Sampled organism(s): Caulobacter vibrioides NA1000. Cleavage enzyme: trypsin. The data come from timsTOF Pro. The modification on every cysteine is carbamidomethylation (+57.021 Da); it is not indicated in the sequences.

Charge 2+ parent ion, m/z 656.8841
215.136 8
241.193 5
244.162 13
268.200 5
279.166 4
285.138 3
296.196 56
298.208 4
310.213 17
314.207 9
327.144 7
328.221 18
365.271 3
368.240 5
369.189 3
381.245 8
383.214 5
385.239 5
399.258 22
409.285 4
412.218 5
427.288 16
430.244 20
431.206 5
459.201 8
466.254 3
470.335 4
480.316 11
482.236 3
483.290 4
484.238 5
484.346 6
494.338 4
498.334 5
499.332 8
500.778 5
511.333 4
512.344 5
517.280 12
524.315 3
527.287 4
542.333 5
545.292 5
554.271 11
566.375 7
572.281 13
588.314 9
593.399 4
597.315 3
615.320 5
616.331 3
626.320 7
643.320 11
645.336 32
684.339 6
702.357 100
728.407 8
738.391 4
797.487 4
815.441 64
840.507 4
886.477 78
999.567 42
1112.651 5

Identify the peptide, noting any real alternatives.
  VTILALGGASWPK, very strong

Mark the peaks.
244.162 -> y2+, 296.196 -> b3-H2O+, 310.213 -> int(TIL-H2O), 314.207 -> b3+, 328.221 -> int(TIL), 399.258 -> int(TILA), 409.285 -> b4-H2O+, 427.288 -> b4+, 430.244 -> y3+, 470.335 -> a5+, 480.316 -> b5-H2O+, 498.334 -> b5+, 517.280 -> y4+, 588.314 -> y5+, 593.399 -> b6-H2O+, 645.336 -> y6+, 684.339 -> y7-H2O+, 702.357 -> y7+, 815.441 -> y8+, 886.477 -> y9+, 999.567 -> y10+, 1112.651 -> y11+

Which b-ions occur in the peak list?
b3, b4 and b5.

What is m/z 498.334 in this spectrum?
The ion b5+ gives the peak at m/z 498.334; it corresponds to the first 5 residues (VTILA), charge 1+.